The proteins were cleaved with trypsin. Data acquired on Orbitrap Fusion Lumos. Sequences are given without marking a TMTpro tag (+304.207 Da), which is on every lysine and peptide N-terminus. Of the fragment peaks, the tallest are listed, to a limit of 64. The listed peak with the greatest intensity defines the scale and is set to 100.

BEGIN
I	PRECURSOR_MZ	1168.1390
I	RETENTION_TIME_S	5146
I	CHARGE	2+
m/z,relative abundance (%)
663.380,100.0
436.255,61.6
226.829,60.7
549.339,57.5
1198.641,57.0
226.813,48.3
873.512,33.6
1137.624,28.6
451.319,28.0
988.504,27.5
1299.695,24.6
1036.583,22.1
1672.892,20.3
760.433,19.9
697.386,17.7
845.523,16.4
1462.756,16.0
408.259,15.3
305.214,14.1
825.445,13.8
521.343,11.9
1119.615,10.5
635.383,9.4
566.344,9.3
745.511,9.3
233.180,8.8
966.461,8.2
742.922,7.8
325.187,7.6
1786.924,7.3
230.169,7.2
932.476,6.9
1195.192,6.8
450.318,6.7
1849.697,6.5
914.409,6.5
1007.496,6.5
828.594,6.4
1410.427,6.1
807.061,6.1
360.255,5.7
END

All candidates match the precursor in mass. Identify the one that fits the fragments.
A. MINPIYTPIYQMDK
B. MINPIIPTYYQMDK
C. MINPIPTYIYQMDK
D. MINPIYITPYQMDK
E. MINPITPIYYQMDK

It's A: MINPIYTPIYQMDK. Matched b and y ions per candidate: 17 for A, 13 for B, 13 for C, 15 for D and 13 for E.

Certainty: 99%
Fragment annotation: tag ion = 305.214, int. INP = 325.187, a(1) = 408.259, b(1) = 436.255, y(1) = 451.319, a(2) = 521.343, b(2) = 549.339, y(2) = 566.344, a(3) = 635.383, b(3) = 663.380, y(3) = 697.386, b(4) = 760.433, y(4) = 825.445, a(5) = 845.523, b(5) = 873.512, y(5) = 988.504, b(6) = 1036.583, b(7)-H2O = 1119.615, b(7) = 1137.624, y(7) = 1198.641, y(8) = 1299.695, y(9) = 1462.756, y(11) = 1672.892, y(12) = 1786.924